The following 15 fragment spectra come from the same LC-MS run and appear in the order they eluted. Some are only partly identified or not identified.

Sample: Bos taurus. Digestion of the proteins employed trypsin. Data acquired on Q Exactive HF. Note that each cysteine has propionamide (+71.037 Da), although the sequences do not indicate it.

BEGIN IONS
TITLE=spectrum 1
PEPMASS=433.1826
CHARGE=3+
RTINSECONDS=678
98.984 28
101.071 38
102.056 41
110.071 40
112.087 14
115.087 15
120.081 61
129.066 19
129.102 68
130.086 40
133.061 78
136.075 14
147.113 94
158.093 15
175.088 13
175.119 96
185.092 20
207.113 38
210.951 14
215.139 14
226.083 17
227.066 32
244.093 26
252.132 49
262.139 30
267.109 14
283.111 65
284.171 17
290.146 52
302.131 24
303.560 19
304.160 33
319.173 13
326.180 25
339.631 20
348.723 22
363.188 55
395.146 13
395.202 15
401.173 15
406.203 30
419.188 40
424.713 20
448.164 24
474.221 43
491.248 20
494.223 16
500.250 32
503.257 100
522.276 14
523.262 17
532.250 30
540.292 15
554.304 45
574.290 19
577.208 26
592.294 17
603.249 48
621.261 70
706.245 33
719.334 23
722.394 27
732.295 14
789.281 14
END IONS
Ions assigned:
ion	m/z
y1	147.11
y1-H2O	129.10
a2	283.11
imm F	120.08
y3	363.19
y4-NH3	474.22
imm E	102.06
imm H	110.07
y1-NH3	130.09
imm Q	101.07
b5	706.25
y2	262.14
b4	577.21
b3	448.16
y4	491.25
y5	592.29
y8 2+	494.22
b6-H2O	789.28
b6-H2O 2+	395.15
Proposed sequence: M(diox)FHEETQTDK 0.85
Cleavages seen: 8 of 9; Neutral mass: 1296.526 Da

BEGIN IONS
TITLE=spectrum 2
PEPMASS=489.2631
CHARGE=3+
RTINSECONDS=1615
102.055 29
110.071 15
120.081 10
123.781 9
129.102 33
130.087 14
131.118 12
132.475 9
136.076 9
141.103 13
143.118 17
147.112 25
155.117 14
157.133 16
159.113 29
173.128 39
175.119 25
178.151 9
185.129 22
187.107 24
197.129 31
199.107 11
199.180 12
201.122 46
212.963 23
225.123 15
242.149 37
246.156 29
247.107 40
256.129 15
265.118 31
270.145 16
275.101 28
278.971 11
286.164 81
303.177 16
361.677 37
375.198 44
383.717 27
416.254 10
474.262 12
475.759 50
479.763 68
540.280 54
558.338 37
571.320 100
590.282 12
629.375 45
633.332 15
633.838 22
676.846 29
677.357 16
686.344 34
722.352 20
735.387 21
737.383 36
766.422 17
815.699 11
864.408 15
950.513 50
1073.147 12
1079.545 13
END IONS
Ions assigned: no ion series assigned
Proposed sequence: none found
Neutral mass: 1464.767 Da

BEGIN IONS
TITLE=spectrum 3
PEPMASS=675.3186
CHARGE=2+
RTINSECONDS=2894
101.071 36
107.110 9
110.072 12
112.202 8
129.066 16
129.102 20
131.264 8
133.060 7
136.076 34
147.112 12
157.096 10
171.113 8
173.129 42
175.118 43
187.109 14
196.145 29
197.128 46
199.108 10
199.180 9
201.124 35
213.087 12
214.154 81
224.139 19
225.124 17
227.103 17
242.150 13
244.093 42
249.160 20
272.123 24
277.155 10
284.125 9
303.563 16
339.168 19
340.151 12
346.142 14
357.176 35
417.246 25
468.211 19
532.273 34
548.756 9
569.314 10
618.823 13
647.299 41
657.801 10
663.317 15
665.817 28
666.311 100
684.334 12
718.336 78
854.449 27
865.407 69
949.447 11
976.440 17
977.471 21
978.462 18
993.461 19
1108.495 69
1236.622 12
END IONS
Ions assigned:
ion	m/z
prec-H2O 2+	666.31
a2	214.15
y6	718.34
y9	1108.50
y7	865.41
y1	175.12
internal-DQ	244.09
y5	647.30
a1	101.07
b3	357.18
y4	532.27
y3	417.25
b3-H2O	339.17
b4-NH3	468.21
y8	993.46
b2-H2O	224.14
b2-NH3	225.12
y8-NH3	976.44
b2	242.15
b3-NH3	340.15
Proposed sequence: QIDQFAN(deam)DIER 0.99
Cleavages seen: 8 of 10; Neutral mass: 1348.623 Da

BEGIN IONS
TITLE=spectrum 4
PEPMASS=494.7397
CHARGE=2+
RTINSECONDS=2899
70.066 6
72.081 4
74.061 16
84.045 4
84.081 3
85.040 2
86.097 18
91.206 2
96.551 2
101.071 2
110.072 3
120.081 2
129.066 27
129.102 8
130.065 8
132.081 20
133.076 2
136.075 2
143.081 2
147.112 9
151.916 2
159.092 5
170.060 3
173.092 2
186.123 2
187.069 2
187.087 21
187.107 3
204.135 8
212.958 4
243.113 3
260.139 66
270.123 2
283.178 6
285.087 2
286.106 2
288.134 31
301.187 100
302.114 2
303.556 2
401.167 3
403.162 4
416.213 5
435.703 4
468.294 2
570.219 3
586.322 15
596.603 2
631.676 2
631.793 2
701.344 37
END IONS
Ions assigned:
ion	m/z
y3	301.19
a2	260.14
y7	701.34
b2	288.13
imm L/I	86.10
a1	74.06
y6	586.32
y1	147.11
y1-H2O	129.10
y2	204.14
y3-H2O	283.18
imm P	70.07
imm W	159.09
y4	416.21
b3	403.16
y8-NH3 2+	435.70
imm K-NH3	84.08
internal-DGLD	401.17
y2-NH3	187.11
internal-WD	302.11
b2-H2O	270.12
y2-H2O	186.12
Proposed sequence: TWDGLDPGK 0.99
Cleavages seen: 6 of 8; Neutral mass: 987.465 Da; Cleavage: one end was not made by the enzyme

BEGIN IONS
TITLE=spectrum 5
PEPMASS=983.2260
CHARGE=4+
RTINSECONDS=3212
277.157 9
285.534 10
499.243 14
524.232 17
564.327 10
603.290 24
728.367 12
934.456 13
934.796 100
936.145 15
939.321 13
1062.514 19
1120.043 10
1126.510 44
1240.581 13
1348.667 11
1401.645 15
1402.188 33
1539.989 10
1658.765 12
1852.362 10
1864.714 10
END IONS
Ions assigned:
ion	m/z
y26 3+	934.80
b11	1126.51
b6	603.29
y19 2+	1062.51
internal-PPEAE	524.23
b10 2+	499.24
y22 2+	1240.58
y16 2+	934.46
y20 2+	1120.04
Proposed sequence: HPEAPAPPEAEPPGALQDGAQGLQDDRPQVEEPESLR isolated at M+2 0.60
Neutral mass: 3928.875 Da (M+2 peak)

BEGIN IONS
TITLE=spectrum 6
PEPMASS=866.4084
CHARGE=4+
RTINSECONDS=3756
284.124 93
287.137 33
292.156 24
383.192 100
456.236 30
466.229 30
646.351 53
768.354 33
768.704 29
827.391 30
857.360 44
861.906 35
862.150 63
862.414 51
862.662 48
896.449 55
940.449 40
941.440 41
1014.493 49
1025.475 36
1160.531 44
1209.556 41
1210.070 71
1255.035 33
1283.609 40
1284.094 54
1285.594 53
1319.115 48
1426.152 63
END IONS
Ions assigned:
ion	m/z
b4	383.19
b3	284.12
y24 2+	1426.15
prec-NH3 4+	862.15
y8	896.45
b22 2+	1284.09
y6	646.35
y11	1285.59
b23-NH3 2+	1319.12
b11	1160.53
y20 2+	1209.56
y16 2+	940.45
y9	1025.48
prec-H2O 4+	861.91
internal-SQA	287.14
b8	827.39
b5-H2O	466.23
Proposed sequence: PGEVTQSQAFDFEFTHVEKPYESYTGQNVK 0.90
Cleavages seen: 11 of 29; Neutral mass: 3461.604 Da

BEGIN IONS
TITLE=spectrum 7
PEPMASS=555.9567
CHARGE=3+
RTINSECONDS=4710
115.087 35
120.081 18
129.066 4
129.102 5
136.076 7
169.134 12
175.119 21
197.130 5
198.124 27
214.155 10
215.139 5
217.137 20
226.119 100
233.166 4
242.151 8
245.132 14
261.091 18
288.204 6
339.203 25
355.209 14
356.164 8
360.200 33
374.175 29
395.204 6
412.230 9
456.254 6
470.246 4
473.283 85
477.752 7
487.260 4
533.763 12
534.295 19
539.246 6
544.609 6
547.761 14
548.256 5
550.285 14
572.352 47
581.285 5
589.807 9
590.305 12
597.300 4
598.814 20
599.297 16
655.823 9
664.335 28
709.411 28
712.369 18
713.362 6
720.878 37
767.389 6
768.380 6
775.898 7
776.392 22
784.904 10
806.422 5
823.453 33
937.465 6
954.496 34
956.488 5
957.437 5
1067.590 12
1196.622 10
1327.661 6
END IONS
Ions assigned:
ion	m/z
b2	226.12
y4	473.28
y5	572.35
y12 2+	720.88
y8	954.50
y7	823.45
y3	360.20
internal-LME	374.18
y6	709.41
y11 2+	664.34
a2	198.12
b3	339.20
y13-NH3 2+	776.39
y1	175.12
internal-LM-CO	217.14
y10 2+	598.81
y9 2+	534.30
b6	712.37
internal-ME	261.09
prec-NH3 3+	550.29
b9 2+	547.76
y6 2+	355.21
internal-LM	245.13
y10-NH3 2+	590.31
internal-QL-CO	214.16
y10	1196.62
y13 2+	784.90
y10-H2O 2+	589.81
y11-NH3 2+	655.82
y7 2+	412.23
internal-LME-H2O	356.16
internal-QL	242.15
y8 2+	477.75
y13-H2O 2+	775.90
y4-NH3	456.25
y8-NH3	937.47
y11	1327.66
b9-NH3 2+	539.25
y7-NH3	806.42
internal-LMEI	487.26
b4	470.25
b10 2+	597.30
Proposed sequence: PQLMEIMNHVLGQR 0.99
Cleavages seen: 12 of 13; Neutral mass: 1664.848 Da; Cleavage: one end was not made by the enzyme

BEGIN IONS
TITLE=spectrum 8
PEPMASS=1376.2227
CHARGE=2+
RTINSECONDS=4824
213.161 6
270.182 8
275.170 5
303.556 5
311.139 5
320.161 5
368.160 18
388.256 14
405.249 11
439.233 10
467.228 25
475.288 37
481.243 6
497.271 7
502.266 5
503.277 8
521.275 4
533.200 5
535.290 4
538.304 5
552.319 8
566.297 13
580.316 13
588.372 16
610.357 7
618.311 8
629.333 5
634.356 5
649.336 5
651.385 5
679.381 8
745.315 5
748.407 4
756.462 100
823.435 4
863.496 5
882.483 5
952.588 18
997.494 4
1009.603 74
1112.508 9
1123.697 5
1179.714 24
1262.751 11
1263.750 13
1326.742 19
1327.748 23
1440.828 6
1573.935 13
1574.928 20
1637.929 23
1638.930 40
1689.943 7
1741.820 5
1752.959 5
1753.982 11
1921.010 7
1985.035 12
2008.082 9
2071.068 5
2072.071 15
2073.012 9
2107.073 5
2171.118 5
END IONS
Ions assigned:
ion	m/z
y8	756.46
y11	1009.60
y17 iso1	1638.93
y5	475.29
internal-VGYF	467.23
y13	1179.71
y14 iso1	1327.75
y17	1637.93
y17-CH4SO iso1	1574.93
y14	1326.74
y10	952.59
internal-GYF	368.16
y6	588.37
y21 iso1	2072.07
y4	388.26
y17-CH4SO	1573.94
b5	580.32
y14-CH4SO iso1	1263.75
y14-CH4SO	1262.75
b10	1112.51
b20-H2O	2073.01
b3	270.18
a5	552.32
b6	679.38
internal-PAISGA	497.27
b2	213.16
internal-VGY	320.16
y21	2071.07
y18	1752.96
internal-YF	311.14
a6	651.39
internal-PTIM(ox)GI	629.33
b8	823.44
b7-H2O	748.41
Proposed sequence: IVGYFVSGCDPTIM(ox)GIGPVPAISGALK isolated at M+2 0.99
Cleavages seen: 15 of 26; Neutral mass: 2750.431 Da (M+2 peak)

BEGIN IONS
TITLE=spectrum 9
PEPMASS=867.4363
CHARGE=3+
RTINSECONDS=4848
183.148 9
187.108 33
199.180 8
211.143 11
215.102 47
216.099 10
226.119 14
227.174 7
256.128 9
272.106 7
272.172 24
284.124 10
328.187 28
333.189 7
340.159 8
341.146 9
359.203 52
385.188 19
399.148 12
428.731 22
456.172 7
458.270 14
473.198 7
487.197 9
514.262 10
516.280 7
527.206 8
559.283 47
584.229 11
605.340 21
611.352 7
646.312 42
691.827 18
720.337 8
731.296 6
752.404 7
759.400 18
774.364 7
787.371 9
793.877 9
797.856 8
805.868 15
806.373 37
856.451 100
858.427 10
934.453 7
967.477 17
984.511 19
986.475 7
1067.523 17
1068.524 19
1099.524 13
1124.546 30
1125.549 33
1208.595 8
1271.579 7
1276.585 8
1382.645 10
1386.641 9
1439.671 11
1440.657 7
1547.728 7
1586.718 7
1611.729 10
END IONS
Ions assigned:
ion	m/z
y8	856.45
y5	559.28
y6	646.31
y8 2+	428.73
internal-PCI	385.19
y9	984.51
y7	759.40
y13 2+	691.83
y9-NH3	967.48
y10	1099.52
internal-PGED	399.15
y14	1439.67
internal-PGE	284.12
y13	1382.65
y15 2+	793.88
internal-DQP	341.15
internal-PAS	256.13
internal-PGEDQ	527.21
a2	199.18
y14 2+	720.34
b6-H2O	611.35
y3	333.19
y15	1586.72
b2	227.17
Proposed sequence: LLPASFPCIFGPGEDQPLSPEASR isolated at M+1 0.90
Cleavages seen: 11 of 23; Neutral mass: 2599.287 Da (M+1 peak)

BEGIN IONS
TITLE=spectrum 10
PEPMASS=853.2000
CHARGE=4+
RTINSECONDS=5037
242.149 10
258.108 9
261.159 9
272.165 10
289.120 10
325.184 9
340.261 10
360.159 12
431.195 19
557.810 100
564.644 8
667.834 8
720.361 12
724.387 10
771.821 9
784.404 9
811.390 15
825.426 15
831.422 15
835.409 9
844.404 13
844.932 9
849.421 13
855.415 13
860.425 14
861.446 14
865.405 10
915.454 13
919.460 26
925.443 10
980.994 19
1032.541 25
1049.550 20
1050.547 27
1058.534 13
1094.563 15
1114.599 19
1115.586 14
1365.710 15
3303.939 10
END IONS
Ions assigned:
ion	m/z
y9 2+	557.81
b10 iso1	1050.55
b10	1049.55
y9	1114.60
y16 2+	980.99
b25 2+	1365.71
y18 2+	1094.56
y7	861.45
y14 2+	860.43
y15-H2O 2+	915.45
b8-H2O	835.41
Proposed sequence: YPPGPMPLPVLGNLLQVDFEDPRPSFNQLR isolated at M+3 0.60
Neutral mass: 3408.771 Da (M+3 peak)

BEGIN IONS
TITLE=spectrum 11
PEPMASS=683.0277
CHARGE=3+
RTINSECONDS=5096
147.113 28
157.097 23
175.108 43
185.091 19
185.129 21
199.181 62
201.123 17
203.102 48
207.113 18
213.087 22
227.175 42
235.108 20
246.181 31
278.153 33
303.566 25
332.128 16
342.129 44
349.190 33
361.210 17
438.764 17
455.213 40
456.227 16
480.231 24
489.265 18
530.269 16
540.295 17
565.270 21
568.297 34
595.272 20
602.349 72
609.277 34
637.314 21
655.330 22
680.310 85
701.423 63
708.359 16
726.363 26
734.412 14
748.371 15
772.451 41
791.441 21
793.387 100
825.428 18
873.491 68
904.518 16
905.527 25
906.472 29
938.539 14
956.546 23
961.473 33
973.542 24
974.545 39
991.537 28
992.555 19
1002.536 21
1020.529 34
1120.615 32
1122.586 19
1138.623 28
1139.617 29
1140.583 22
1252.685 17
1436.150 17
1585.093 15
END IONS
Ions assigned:
ion	m/z
y5	602.35
y8	873.49
y6	701.42
b2	203.10
internal-PDE	342.13
a2	175.11
y7	772.45
internal-PDEL	455.21
y9	1020.53
internal-PDELL	568.30
y2	246.18
y1	147.11
internal-PDELLS	655.33
y9-H2O	1002.54
b2-H2O	185.09
y4	489.27
y3	361.21
Proposed sequence: TTPDELLSAVM(ox)TAVLQDVK 0.99
Cleavages seen: 10 of 18; Neutral mass: 2046.061 Da; Cleavage: one end was not made by the enzyme

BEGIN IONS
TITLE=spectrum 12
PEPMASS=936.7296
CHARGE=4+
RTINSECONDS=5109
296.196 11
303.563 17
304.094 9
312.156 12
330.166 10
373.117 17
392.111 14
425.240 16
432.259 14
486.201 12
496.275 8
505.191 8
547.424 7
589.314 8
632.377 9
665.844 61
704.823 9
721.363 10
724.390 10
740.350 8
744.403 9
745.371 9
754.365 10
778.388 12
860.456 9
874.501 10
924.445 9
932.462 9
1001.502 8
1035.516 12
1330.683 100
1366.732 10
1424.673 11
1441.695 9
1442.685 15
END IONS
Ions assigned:
ion	m/z
y11	1330.68
y11 2+	665.84
b4-H2O	425.24
b15	1442.69
y3	432.26
b3-H2O	312.16
b15-H2O	1424.67
y12-NH3 2+	721.36
y7	874.50
b3	330.17
y5	632.38
internal-CE	304.09
b5-H2O	496.28
Proposed sequence: ELSLAGNSLGDEGAQLLCESLLQPGCQLESLWVK isolated at M+1 0.60
Neutral mass: 3742.889 Da (M+1 peak)

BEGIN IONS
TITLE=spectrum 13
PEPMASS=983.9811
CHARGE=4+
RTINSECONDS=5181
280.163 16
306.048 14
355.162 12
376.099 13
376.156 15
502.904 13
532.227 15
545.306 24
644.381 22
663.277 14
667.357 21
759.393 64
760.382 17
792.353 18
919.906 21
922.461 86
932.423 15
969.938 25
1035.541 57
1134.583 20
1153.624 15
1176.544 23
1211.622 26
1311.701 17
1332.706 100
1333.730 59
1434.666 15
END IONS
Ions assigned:
ion	m/z
y11	1332.71
y7	922.46
y6	759.39
y8	1035.54
y4	545.31
y5	644.38
b3	376.16
Proposed sequence: DLM(ox)EDLKSELSGN(deam)FEQVILGMMTPTVLYDVQELR isolated at M+2 0.40 / DLM(ox)EDLKSELSGNFEQ(deam)VILGMMTPTVLYDVQELR isolated at M+2 0.10 / DLM(ox)EDLKSELSGNFEQVILGMMTPTVLYDVQELR isolated at M+3 0.05
The 1 Da shift has two readings: isotope or deamidation.
Neutral mass: 3931.895 Da (M+2 peak)

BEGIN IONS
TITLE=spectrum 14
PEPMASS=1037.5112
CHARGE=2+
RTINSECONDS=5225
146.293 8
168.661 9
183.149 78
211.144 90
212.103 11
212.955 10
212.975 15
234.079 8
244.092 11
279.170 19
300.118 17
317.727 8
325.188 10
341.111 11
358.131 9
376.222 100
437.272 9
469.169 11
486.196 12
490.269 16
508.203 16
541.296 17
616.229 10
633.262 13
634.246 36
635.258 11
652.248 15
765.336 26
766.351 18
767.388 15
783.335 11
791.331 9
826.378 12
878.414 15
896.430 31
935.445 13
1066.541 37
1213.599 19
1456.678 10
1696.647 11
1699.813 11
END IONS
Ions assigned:
ion	m/z
y3	376.22
b11	1066.54
b9	896.43
b8-H2O	765.34
b12	1213.60
y2	279.17
internal-SPD	300.12
b5-H2O	508.20
y4	490.27
b9-H2O	878.41
b7-H2O	652.25
b10-H2O	935.45
internal-QDQN	486.20
internal-NPL	325.19
b14	1456.68
Proposed sequence: EPSPDSGLLGLFQDQNPLF 0.90
Cleavages seen: 7 of 18; Neutral mass: 2073.008 Da; Cleavage: one end was not made by the enzyme

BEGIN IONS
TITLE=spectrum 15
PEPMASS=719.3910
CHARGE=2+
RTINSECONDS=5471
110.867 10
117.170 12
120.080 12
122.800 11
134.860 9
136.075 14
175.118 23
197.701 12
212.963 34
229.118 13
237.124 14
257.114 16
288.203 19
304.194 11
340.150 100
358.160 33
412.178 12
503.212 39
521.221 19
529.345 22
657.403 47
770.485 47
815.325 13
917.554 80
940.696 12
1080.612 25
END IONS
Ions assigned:
ion	m/z
b3-H2O	340.15
y7	917.55
y6	770.49
y5	657.40
b4-H2O	503.21
b3	358.16
y8	1080.61
y1	175.12
y4	529.35
y2	288.20
b4	521.22
b2	257.11
imm Y	136.08
a2	229.12
imm F	120.08
Proposed sequence: (fo)-DITYFIQQLLR 0.90
Cleavages seen: 8 of 10; Neutral mass: 1436.767 Da